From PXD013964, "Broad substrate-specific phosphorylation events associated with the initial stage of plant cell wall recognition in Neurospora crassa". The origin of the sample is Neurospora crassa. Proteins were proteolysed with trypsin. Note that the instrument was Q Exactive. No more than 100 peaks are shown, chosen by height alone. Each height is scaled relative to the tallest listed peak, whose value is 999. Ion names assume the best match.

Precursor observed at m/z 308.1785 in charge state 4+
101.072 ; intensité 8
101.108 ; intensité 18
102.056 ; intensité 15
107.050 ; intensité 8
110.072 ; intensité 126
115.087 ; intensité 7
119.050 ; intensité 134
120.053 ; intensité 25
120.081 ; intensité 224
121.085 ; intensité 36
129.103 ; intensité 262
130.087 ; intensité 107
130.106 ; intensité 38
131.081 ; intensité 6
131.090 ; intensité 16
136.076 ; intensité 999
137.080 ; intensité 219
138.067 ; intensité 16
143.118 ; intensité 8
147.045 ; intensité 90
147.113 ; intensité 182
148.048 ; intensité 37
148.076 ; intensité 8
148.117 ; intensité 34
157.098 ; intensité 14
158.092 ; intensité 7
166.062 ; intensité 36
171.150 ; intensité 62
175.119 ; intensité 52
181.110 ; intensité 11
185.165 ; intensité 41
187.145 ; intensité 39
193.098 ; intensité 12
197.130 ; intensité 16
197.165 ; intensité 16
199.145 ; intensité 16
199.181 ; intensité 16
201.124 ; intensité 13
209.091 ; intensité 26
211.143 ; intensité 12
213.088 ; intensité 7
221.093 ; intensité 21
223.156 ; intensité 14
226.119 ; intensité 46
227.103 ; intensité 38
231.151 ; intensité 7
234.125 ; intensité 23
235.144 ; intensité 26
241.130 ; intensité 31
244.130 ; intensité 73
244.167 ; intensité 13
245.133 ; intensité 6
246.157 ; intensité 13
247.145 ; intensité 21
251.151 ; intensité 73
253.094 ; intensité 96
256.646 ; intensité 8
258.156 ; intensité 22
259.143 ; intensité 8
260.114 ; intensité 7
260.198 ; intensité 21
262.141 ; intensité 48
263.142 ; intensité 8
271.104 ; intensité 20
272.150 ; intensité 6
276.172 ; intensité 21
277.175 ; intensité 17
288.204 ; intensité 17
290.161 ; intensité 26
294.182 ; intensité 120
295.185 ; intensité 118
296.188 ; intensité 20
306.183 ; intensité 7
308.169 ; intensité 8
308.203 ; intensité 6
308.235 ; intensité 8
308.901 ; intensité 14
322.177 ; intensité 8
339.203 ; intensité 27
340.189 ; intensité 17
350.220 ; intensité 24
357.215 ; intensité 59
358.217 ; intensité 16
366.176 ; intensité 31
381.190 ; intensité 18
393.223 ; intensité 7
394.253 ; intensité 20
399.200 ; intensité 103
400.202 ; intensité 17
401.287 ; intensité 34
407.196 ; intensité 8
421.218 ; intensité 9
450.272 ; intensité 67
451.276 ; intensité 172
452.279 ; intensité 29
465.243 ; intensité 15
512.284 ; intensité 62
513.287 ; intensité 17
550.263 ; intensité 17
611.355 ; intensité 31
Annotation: 147.113 y1, 262.141 y2, 399.200 y3, 512.284 y4, 256.646 y4 2+, 611.355 y5, 306.183 y5 2+, 244.130 b2, 357.215 b3, 129.103 y1-H2O, 130.087 y1-NH3, 381.190 y3-H2O, 226.119 b2-H2O, 227.103 b2-NH3, 339.203 b3-H2O, 340.189 b3-NH3, 101.108 a1, 171.150 int. VV-CO, 199.145 int. VV, 223.156 int. IH-CO, 235.144 int. YV-CO, 251.151 int. IH, 253.094 int. HD, 263.142 int. YV, 350.220 int. VIH, 366.176 int. IHD, 110.072 immonium H, 136.076 immonium Y, 130.106 y1-H2O iso1, 131.090 y1-NH3 iso1, 137.080 immonium Y iso1, 148.117 y1 iso1, 245.133 b2 iso1, 358.217 b3 iso1, 400.202 y3 iso1, 513.287 y4 iso1
Proposed sequence: KDLYVVIHDK
Confidence: 99%
Theoretical neutral mass: 1228.6816 Da; Precursor mass error: +2.7 ppm; Intensity explained: 61%; Bond coverage: 7 of 9; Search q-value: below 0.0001; Species: Neurospora crassa; Precursor neutral mass: 1228.685 Da